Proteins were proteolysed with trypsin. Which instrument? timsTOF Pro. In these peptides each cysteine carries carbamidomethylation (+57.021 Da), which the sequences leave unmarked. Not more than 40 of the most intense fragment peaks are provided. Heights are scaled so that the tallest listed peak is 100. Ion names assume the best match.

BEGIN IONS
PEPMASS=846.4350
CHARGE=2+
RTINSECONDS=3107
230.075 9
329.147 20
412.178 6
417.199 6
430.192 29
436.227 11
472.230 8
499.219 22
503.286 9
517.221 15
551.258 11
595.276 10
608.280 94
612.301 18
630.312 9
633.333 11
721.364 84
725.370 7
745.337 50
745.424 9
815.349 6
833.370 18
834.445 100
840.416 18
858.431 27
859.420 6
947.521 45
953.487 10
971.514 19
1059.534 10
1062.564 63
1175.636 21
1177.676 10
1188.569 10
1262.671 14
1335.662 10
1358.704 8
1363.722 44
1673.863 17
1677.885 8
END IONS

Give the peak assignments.
230.075 b2
329.147 b3
412.178 b4-H2O
417.199 internal TSLD
430.192 b4
436.227 y3
499.219 b5-H2O
517.221 b5
551.258 y4
608.280 y5
612.301 b6-H2O
630.312 b6
721.364 y6
745.337 b7
834.445 y7
840.416 b8-H2O
858.431 b8
947.521 y8
953.487 b9-H2O
971.514 b9
1062.564 y9
1175.636 y10
1262.671 y11
1363.722 y12

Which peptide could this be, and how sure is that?
NDVTSLDIILGDNFR (secure, 99%)

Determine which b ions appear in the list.
b2, b3, b4, b5, b6, b7, b8 and b9.

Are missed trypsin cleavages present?
Count: 0.